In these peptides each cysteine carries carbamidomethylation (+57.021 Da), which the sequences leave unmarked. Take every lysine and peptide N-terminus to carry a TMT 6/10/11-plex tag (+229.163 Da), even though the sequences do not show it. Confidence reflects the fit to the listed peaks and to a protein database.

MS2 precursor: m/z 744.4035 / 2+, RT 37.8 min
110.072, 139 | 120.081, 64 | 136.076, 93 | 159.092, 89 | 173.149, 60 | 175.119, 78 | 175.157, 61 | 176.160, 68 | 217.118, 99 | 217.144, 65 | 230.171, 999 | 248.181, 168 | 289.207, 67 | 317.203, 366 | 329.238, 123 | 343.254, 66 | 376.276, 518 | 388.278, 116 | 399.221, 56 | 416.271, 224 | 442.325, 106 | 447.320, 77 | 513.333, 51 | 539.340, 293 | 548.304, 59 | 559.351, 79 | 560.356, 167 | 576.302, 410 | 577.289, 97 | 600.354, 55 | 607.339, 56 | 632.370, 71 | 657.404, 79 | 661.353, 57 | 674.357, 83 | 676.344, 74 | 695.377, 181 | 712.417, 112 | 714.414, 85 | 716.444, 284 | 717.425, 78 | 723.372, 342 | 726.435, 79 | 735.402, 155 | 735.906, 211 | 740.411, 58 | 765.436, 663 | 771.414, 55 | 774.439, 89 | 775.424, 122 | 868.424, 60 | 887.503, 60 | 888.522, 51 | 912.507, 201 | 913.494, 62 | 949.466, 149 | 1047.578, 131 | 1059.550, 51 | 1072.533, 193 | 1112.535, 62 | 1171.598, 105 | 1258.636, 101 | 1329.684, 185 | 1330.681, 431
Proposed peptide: SVCFPEYK
How sure: 99%
Alternative assignments: none found
Modifications: only the fixed ones
Formula: C63[13C]8H108N12[15N]2O18S
Calculated mass: 1486.7896 Da
Precursor error: +1.9 ppm
Matched intensity: 56%
Backbone bonds with an ion: 6 of 7
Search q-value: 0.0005
From protein: Guanine nucleotide-binding protein G(z) subunit alpha (Gnaz, P19627)
Residues: 285-292
Measured neutral mass: 1486.792 Da
Specificity: one end was not made by the enzyme
Order taken from the database: P5-E6
Peaks accounted for: 120.081: F immonium, 136.076: Y immonium, 230.171: tag ion, 289.207: a1, 317.203: b1, 376.276: y1, 388.278: a2, 416.271: b2, 539.340: y2, 548.304: a3, 576.302: b3, 695.377: a4, 723.372: b4, 735.402: precursor-H2O^2, 735.906: precursor-H2O^2 iso1, 765.436: y4, 912.507: y5, 949.466: b6, 1072.533: y6, 1112.535: b7, 1171.598: y7

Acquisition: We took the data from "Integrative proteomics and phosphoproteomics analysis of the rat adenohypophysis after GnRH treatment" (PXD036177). The sample is from Rattus norvegicus. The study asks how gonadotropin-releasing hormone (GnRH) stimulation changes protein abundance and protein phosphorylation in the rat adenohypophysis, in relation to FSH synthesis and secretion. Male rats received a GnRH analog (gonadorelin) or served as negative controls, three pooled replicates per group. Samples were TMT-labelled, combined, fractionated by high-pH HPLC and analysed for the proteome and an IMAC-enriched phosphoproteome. Sample details: material: adenohypophysis; multiplexed conditions: negative control and GnRH (gonadorelin) treated. For digestion, trypsin was used. The peptide ions were fragmented by HCD; the mass spectrometer was Q Exactive HF.